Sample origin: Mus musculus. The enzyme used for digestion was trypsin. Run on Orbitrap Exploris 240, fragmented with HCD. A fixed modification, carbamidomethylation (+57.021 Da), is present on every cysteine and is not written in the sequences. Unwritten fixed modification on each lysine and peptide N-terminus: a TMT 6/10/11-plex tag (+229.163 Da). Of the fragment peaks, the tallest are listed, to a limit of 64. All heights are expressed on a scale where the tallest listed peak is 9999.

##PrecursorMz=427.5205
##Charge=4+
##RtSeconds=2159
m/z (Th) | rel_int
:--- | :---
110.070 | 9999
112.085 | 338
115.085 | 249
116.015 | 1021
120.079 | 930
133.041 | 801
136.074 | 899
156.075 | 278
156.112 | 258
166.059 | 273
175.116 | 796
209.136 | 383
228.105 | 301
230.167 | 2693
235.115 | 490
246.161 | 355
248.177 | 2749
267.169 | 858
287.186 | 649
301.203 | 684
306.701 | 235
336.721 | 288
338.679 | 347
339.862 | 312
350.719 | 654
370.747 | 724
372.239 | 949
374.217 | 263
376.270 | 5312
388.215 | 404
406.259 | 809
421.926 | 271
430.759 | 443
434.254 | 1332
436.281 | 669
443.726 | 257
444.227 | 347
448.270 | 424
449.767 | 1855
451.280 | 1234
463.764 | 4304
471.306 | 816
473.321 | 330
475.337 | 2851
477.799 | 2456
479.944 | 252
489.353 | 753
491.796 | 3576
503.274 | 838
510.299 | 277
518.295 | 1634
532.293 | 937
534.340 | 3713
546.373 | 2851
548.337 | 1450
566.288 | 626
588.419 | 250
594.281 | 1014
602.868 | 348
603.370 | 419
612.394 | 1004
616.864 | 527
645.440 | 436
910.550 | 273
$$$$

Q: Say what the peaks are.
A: y1 376.270, y2 475.337, y3 612.394, y3++ 306.701, b1 301.203, b2 372.239, b3 471.306, b5++ 370.747, b7++ 491.796, b8++ 548.337, b9++ 616.864, immonium H 110.070, immonium R-NH3 112.085, tag ion 230.167

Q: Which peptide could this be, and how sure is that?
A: AAVLRNQIHVK (secure)

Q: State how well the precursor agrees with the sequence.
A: The calculated value is m/z 427.5253, and the resulting error is -11.2 ppm.

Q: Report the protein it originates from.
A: COP9 signalosome complex subunit 1 (Gps1, Q99LD4), residues 437 to 447.

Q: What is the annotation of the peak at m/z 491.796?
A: The ion observed at m/z 491.796 is b7++. It represents the first 7 residues (AAVLRNQ), charge 2+.